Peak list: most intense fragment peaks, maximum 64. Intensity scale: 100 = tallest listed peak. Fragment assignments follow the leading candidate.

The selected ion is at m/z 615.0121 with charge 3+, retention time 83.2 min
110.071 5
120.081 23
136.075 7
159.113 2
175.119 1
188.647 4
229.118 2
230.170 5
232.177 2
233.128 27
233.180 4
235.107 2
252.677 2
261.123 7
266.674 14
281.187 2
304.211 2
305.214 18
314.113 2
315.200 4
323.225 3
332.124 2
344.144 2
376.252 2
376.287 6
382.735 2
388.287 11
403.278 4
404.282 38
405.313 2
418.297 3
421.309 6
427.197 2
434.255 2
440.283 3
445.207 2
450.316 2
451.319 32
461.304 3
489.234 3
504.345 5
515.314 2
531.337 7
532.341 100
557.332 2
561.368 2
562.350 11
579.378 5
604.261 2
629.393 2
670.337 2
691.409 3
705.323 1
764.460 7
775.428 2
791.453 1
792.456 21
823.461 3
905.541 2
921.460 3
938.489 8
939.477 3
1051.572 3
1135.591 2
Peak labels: -
Top candidate: not identified

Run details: This one is from Homo sapiens. The peptides come from proteins digested with trypsin. Mass spectrometer: Orbitrap Exploris 480. Fragmentation method: HCD.